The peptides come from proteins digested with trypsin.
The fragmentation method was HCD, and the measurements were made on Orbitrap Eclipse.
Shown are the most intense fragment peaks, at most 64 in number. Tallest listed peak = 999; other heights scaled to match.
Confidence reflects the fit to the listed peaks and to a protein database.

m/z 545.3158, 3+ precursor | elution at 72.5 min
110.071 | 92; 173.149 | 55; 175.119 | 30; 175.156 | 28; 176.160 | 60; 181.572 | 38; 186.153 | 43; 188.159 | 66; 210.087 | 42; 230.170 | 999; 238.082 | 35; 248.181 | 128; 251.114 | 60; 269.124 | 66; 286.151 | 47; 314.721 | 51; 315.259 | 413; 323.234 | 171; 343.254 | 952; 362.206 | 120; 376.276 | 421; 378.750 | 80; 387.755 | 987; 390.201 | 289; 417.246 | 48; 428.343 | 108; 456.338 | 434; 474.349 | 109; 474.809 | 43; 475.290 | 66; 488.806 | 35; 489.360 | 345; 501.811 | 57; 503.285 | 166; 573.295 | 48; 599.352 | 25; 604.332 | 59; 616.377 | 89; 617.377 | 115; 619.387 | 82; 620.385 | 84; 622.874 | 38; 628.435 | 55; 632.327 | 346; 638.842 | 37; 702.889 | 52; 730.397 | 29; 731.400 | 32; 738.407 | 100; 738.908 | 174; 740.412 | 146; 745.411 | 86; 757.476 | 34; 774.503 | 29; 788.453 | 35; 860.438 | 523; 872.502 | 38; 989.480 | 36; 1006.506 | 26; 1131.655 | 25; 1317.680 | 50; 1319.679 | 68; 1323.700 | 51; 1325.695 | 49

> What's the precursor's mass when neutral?
That works out to 1632.926 Da: (m/z − 1.00728) × 3.

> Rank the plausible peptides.
- (tmt)-C(cam)IELDERLK(tmt) | 0.99

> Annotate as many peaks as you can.
- tag ion, 230.170
- ER internal, 286.151
- y3-NH3++, 314.721
- y3++, 323.234
- a1, 362.206
- y1, 376.276
- y4-H2O++, 378.750
- y4++, 387.755
- b1, 390.201
- a2, 475.290
- y2, 489.360
- y6++, 501.811
- b2, 503.285
- b7++, 573.295
- a3, 604.332
- y8++, 622.874
- y3-NH3, 628.435
- b3, 632.327
- b4, 745.411
- y4-NH3, 757.476
- y4, 774.503
- b5, 860.438
- y5-NH3, 872.502
- b6, 989.480
- y7, 1131.655

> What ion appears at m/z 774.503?
The signal at m/z 774.503 is annotated y4: the last 4 residues (ERLK), charge 1+.